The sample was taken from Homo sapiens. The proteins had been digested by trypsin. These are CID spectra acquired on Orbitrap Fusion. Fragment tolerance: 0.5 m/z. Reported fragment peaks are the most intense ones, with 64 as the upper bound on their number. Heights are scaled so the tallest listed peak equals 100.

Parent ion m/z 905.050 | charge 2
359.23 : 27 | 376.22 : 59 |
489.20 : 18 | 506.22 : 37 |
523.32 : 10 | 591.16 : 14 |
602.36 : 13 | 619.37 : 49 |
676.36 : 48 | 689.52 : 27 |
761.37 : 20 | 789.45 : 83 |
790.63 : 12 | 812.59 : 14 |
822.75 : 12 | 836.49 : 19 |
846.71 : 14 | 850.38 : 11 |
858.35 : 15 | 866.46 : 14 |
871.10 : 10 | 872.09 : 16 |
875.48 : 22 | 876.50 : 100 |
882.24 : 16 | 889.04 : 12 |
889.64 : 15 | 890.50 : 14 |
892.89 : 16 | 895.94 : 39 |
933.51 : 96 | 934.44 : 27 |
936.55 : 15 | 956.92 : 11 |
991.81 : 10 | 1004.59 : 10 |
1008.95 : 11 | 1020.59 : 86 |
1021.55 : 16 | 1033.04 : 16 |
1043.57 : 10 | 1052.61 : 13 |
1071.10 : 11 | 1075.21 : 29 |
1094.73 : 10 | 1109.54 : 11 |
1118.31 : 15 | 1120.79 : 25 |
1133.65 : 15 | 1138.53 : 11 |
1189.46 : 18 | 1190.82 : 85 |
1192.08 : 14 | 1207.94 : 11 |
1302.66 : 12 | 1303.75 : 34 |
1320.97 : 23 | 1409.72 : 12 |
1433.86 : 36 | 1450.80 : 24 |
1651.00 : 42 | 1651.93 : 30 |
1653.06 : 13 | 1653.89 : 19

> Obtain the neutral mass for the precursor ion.
1808.085 Da, i.e. (m/z − 1.00728) × 2.

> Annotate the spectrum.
{"b6": 876.50, "y6": 933.51, "y7": 1020.59, "y9": 1190.82, "b5": 789.45, "y1": 376.22, "b3": 619.37, "b4": 676.36, "precursor-H2O^2+": 895.94, "b2": 506.22, "b11": 1433.86, "y10": 1303.75, "y6 13C": 934.44, "b1": 359.23, "y4": 689.52, "y11": 1450.80, "a5": 761.37, "y5": 836.49, "y2 or b2-NH3": 489.20, "y7 13C": 1021.55, "y8": 1133.65, "y3": 602.36, "b5 13C": 790.63, "b10-H2O": 1302.66}

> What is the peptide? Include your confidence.
* [+229.1629]-EFLGLSPFSLIK[+229.1629]	secure, 99%

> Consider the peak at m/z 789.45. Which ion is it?
The ion observed at m/z 789.45 is b5. It represents the first 5 residues (EFLGL), charge 1+.

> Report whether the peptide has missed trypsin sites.
There are none.

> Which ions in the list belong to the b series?
b1, b2, b3, b4, b5, b6 and b11.

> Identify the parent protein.
HAUS augmin-like complex subunit 6 (HAUS6, Q7Z4H7), residues 382 to 393.